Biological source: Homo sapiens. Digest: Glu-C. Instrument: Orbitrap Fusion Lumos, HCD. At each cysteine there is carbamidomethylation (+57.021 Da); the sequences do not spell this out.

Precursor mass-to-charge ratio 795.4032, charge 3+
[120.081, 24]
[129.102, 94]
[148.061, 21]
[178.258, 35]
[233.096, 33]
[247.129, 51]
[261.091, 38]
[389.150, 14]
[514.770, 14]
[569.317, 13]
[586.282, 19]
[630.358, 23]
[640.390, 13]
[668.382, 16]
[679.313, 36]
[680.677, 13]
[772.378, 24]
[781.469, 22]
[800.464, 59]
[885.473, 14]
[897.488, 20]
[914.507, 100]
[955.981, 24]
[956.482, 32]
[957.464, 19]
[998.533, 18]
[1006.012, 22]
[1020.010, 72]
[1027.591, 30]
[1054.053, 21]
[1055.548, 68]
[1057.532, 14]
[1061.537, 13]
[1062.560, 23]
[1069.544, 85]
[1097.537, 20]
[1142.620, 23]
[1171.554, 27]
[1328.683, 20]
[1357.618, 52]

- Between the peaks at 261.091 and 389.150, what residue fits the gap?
  Here the gap is 128.059, a match for glutamine (Q) with its residue mass of 128.059.

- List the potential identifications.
  MEQNLRQGVDADINGLRQVLD
Confidence: 0.99

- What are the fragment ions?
  247.129 y2 +LD
630.358 y5 +RQV
800.464 y7 +GL
914.507 y8 +N
1027.591 y9 +I
1142.620 y10 +D
1328.683 y12 +DA
998.533 y18(2+)
1062.560 y19(2+) +Q
261.091 b2 +ME
389.150 b3 +Q
772.378 b6 +NLR
957.464 b8 +QG
1171.554 b10 +VD
586.282 b10(2+)
1357.618 b12 +AD
679.313 b12(2+)
955.981 b17(2+)
1020.010 b18(2+) +Q
1069.544 b19(2+) +V
897.488 y8-NH3
1054.053 y19-NH3(2+)
233.096 a2
956.482 b17(2+) 13C

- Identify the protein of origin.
  Keratin, type I cytoskeletal 9 (KRT9, P35527), residues 245 to 265.